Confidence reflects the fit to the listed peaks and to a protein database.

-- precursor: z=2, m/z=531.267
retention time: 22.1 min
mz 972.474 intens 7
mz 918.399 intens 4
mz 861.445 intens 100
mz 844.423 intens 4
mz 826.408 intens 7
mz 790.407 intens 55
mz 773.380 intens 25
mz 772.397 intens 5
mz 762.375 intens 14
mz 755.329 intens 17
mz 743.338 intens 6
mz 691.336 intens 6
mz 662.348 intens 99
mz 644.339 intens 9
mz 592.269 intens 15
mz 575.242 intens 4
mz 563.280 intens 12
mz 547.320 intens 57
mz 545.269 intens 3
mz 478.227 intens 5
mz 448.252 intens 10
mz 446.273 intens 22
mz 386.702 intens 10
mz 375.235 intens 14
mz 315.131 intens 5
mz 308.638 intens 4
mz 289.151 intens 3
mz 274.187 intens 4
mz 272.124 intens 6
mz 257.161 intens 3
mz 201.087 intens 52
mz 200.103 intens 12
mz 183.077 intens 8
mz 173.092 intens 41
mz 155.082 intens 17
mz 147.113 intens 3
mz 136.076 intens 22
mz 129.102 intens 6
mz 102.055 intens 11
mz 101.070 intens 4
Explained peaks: 274.187: y2 +RV | 375.235: y3 +T | 446.273: y4 +A | 547.320: y5 +T | 662.348: y6 +D | 790.407: y7 +Q | 861.445: y8 +A | 201.087: b2 +AE | 272.124: b3 +A | 257.161: y2-NH3 | 644.339: y6-H2O | 772.397: y7-H2O | 773.380: y7-NH3 | 386.702: y7-H2O++ | 844.423: y8-NH3 | 972.474: y9-H2O | 183.077: b2-H2O | 173.092: a2 | 200.103: int(AQ) | 315.131: int(AQD) | 101.070: imm Q | 102.055: imm E
Peptide: AEAQDTATRV [0.99]
Elemental formula: C42H72N14O18 | Calculated monoisotopic mass: 1060.5149 Da | Cleavages seen: 7 of 9 | Protein match: Laminin subunit alpha-5 (LAMA5, O15230) | Position in protein: 2637-2646 | Neutral mass: 1060.519 Da
Probably mixed in: GSYYNSSER (2+), giving 478.227: y4 | 592.269: y5 | 755.329: y6 | 918.399: y7

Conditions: Sampled organism(s): Homo sapiens. The peptides were measured without protease digestion. The mass spectrometer used for acquisition was Orbitrap Fusion.